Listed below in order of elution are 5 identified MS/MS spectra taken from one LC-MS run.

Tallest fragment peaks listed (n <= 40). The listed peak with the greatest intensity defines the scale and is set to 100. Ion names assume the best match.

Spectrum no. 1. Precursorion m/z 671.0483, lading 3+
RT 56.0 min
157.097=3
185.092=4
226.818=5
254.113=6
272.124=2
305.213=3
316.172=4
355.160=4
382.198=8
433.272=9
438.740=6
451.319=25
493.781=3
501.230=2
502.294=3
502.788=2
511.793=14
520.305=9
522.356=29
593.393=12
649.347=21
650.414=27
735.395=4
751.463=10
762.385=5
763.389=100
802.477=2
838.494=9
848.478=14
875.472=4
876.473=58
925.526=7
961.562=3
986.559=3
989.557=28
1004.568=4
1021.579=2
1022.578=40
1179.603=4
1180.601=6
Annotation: 451.319 (y1 +K[+304.2071]) | 522.356 (y2 +A) | 593.393 (y3 +A) | 650.414 (y4 +G) | 751.463 (y5 +T) | 838.494 (y6 +S) | 925.526 (y7 +S) | 1022.578 (y8 +P) | 511.793 (y8²⁺) | 433.272 (b2 +[+304.2071]-GA) | 520.305 (b3 +S) | 649.347 (b4 +Q[+0.9840]) | 763.389 (b5 +N) | 876.473 (b6 +I) | 989.557 (b7 +I) | 1004.568 (y8-H2O) | 502.788 (y8-H2O²⁺) | 502.294 (b3-H2O) | 735.395 (a5) | 848.478 (a6) | 961.562 (a7) | 157.097 (internal PS-CO) | 185.092 (internal PS) | 254.113 (internal PSS-H2O) | 272.124 (internal PSS) | 501.230 (internal PSSTGA) | 305.213 (whole tag)
Suggested sequence: [+304.2071]-GASQ[+0.9840]NIIPSSTGAAK[+304.2071] (prob. 0.95)
PTMs: a TMTpro tag on the N-terminus, deamidation on Q4 and a TMTpro tag on K15 | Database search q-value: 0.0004 | Order not fixed by the main ion series: G1-A2

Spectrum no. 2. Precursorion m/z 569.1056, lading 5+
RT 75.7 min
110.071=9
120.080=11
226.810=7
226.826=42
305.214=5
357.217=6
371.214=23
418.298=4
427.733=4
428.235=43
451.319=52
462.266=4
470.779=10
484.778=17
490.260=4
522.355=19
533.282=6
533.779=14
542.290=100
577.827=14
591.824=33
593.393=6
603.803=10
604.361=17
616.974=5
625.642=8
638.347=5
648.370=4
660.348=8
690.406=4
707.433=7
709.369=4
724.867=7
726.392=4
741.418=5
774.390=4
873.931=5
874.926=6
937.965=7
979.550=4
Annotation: 451.319 (y1 +K[+304.2071]) | 522.355 (y2 +A) | 593.393 (y3 +A) | 707.433 (y4 +N) | 709.369 (y10²⁺) | 418.298 (b1 +[+304.2071]-L) | 604.361 (b3 +GE) | 741.418 (b4 +H) | 371.214 (b4²⁺) | 428.235 (b5²⁺ +N) | 484.778 (b6²⁺ +I) | 542.290 (b7²⁺ +D) | 591.824 (b8²⁺ +V) | 648.370 (b9²⁺ +L) | 873.931 (b13²⁺) | 937.965 (b14²⁺ +Q) | 690.406 (y4-NH3) | 533.282 (b7-H2O²⁺) | 533.779 (b7-NH3²⁺) | 110.071 (imm. H) | 120.080 (imm. F) | 305.214 (whole tag)
Suggested sequence: [+304.2071]-LGEHNIDVLEGNEQFINAAK[+304.2071] and a sodium ion in place of a proton (+21.982 Da), position not fixed by the fragments (prob. 0.90)

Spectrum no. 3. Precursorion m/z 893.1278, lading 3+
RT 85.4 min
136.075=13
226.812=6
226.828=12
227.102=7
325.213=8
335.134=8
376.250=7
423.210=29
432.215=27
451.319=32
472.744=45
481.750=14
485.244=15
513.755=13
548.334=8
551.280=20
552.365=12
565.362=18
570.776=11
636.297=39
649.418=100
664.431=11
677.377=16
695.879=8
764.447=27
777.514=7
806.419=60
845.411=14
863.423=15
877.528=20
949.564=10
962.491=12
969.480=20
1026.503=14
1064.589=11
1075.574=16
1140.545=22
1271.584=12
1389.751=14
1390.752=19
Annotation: 451.319 (y1 +K[+304.2071]) | 552.365 (y2 +T) | 649.418 (y3 +P) | 325.213 (y3²⁺) | 764.447 (y4 +D) | 877.528 (y5 +L) | 376.250 (b1 +[+304.2071]-A) | 548.334 (b3 +AT) | 677.377 (b4 +E) | 806.419 (b5 +E) | 969.480 (b6 +Y) | 1026.503 (b7 +G) | 1140.545 (b8 +N) | 1271.584 (b9 +M) | 1389.751 (y10-NH3) | 335.134 (internal YGN) | 136.075 (imm. Y) | 1390.752 (y10-NH3 isotope)
Suggested sequence: [+304.2071]-AATEEYGNMIDMGILDPTK[+304.2071] (prob. 0.99)
PTMs: a TMTpro tag on the N-terminus and a TMTpro tag on K19 | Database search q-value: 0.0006 | Order not fixed by the main ion series: A2-T3, I10-I14

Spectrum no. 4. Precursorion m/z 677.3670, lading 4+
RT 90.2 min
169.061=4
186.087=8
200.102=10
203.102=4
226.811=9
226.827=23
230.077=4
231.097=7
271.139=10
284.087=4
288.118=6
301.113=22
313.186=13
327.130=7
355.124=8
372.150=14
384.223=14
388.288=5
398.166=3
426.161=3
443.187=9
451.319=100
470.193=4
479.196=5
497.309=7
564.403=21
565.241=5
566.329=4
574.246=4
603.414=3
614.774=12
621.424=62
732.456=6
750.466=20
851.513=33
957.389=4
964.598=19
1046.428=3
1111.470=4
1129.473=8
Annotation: 451.319 (y1 +K[+304.2071]) | 564.403 (y2 +L) | 621.424 (y3 +G) | 750.466 (y4 +E) | 851.513 (y5 +T) | 964.598 (y6 +I) | 186.087 (b2 +AN) | 301.113 (b3 +D) | 372.150 (b4 +A) | 443.187 (b5 +A) | 1046.428 (b12) | 603.414 (y3-H2O) | 732.456 (y4-H2O) | 169.061 (b2-NH3) | 284.087 (b3-NH3) | 355.124 (b4-NH3) | 426.161 (b5-NH3) | 957.389 (b11-H2O) | 1129.473 (b13-H2O) | 200.102 (internal AQ) | 203.102 (internal TT) | 230.077 (internal ND) | 231.097 (internal TE) | 271.139 (internal AQA) | 288.118 (internal TEG) | 313.186 (internal LAQ) | 384.223 (internal LAQA)
Suggested sequence: ANDAAGDGTTTATVLAQAIITEGLK[+304.2071] (prob. 0.90)
PTMs: a TMTpro tag on K25 | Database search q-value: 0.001 | Order not fixed by the main ion series: A1-N2, G6-A12, T13-I19

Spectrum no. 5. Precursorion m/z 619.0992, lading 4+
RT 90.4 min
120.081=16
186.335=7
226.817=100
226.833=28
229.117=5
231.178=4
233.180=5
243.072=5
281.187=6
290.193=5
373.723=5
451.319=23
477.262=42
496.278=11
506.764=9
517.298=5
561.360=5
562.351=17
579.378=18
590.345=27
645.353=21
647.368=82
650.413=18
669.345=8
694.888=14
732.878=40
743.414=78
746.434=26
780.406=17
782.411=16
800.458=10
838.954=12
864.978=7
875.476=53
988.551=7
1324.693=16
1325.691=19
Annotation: 451.319 (y1 +K[+304.2071]) | 579.378 (y2 +Q) | 290.193 (y2²⁺) | 650.413 (y3 +A) | 645.353 (y8²⁺) | 694.888 (y9²⁺ +V) | 743.414 (y10²⁺ +P) | 477.262 (b2 +[+304.2071]-GD) | 590.345 (b3 +L) | 647.368 (b4 +G) | 746.434 (b5 +V) | 875.476 (b6 +E) | 562.351 (a3) | 229.117 (internal DL) | 120.081 (imm. F)
Suggested sequence: [+304.2071]-GDLGVEIPVEEVIFAQK[+304.2071], carrying a sodium ion in place of a proton (+21.982 Da) at an undetermined site (prob. 0.90)

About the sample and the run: Protease used: trypsin. Source instrument: Orbitrap Fusion Lumos.